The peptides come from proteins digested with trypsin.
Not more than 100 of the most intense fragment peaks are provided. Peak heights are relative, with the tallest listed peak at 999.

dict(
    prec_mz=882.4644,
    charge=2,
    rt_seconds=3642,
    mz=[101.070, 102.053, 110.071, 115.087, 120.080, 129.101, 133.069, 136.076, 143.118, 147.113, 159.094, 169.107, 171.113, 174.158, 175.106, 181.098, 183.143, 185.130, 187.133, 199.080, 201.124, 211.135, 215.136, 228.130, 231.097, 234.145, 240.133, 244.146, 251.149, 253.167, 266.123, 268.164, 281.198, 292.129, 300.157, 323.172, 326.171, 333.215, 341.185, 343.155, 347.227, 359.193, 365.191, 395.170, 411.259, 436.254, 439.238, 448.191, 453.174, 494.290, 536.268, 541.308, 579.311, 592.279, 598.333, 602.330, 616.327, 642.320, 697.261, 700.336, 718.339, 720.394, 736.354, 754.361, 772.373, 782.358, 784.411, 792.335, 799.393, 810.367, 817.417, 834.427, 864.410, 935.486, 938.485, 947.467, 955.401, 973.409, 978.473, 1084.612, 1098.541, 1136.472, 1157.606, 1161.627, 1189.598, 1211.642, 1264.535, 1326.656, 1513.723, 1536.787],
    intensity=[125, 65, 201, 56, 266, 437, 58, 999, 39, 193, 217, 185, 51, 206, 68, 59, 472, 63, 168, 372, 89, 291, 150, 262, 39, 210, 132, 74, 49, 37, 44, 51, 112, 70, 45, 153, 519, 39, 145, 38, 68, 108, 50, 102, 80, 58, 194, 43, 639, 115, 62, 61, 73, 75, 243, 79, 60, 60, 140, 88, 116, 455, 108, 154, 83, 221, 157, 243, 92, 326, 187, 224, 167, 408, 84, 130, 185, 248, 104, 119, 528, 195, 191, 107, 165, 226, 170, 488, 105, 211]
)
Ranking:
1. INPLDLYTNPEFLSK (firm)
Elemental formula: C82H126N18O25; Mass error: +0.1 ppm; Order not fixed by the main ion series: I1-N2, P3-L4, P10-E11
Identified fragments: 136.076 [immonium Y], 1098.541 [y9], 326.171 [int(PLD)], 1326.656 [y11], 720.394 [y6], 129.101 [y1-H2O], 935.486 [y8], 120.080 [immonium F], 228.130 [b2], 1211.642 [y10], 834.427 [y7], 1536.787 [y13], 234.145 [y2], 147.113 [y1], 817.417 [y7-NH3], 494.290 [y4], 347.227 [y3], 536.268 [b5-NH3]